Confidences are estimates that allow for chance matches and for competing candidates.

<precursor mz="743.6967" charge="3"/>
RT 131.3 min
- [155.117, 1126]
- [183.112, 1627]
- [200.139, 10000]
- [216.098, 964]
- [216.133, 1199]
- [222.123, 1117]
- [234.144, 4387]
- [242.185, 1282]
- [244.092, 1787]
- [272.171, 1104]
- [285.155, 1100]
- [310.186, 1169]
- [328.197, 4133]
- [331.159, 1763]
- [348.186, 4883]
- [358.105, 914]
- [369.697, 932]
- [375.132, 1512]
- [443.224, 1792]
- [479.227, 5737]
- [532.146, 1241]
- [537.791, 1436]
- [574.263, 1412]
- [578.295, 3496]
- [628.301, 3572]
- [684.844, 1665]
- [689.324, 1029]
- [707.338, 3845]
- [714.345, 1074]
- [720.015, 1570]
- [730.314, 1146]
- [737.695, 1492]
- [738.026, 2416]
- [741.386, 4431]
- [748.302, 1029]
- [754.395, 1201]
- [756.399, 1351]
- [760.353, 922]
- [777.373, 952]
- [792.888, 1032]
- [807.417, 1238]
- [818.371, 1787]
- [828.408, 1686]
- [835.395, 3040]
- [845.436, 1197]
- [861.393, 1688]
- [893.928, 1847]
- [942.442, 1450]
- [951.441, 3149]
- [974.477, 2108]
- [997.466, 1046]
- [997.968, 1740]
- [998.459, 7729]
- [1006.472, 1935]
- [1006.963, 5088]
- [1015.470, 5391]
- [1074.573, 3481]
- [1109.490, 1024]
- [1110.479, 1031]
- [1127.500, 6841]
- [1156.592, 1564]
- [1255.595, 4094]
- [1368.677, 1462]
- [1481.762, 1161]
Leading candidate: AKQDMACLLKEYQEVMNSK (secure, 99%)
Modified residues: none; Elemental formula: C94H157N25O31S3; Calculated mass: 2228.0639 Da; Mass error: +1.9 ppm; Backbone bonds with an ion: 17 of 18; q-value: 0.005; Stretches of unproven order: S18-K19
Annotated peaks:
- b(2)-NH3, 183.112
- b(2), 200.139
- internal-QD-CO, 216.098
- y(2)-H2O, 216.133
- y(2), 234.144
- internal-LK, 242.185
- internal-QD, 244.092
- b(3)-H2O, 310.186
- b(3), 328.197
- y(3)-NH3, 331.159
- y(3), 348.186
- internal-QDM, 375.132
- b(4), 443.224
- y(4), 479.227
- b(5), 574.263
- y(5), 578.295
- y(10)++, 628.301
- y(11)++, 684.844
- y(6)-H2O, 689.324
- y(6), 707.338
- y(18)+++, 720.015
- prec-H2O+++, 737.695
- prec-H2O+++ isotope, 738.026
- y(12)++, 741.386
- b(7), 748.302
- y(13)++, 792.888
- y(7)-NH3, 818.371
- y(14)++, 828.408
- y(7), 835.395
- b(8), 861.393
- y(15)++, 893.928
- y(16)-H2O++, 942.442
- y(16)++, 951.441
- b(9), 974.477
- y(8), 998.459
- y(17)-H2O++, 1006.472
- y(17)-NH3++, 1006.963
- y(17)++, 1015.470
- y(9)-H2O, 1109.490
- y(9)-NH3, 1110.479
- y(9), 1127.500
- y(10), 1255.595
- y(11), 1368.677
- y(12), 1481.762

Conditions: The study's record names Homo sapiens and Mus musculus. enzyme=trypsin. Spectrometer: Q Exactive.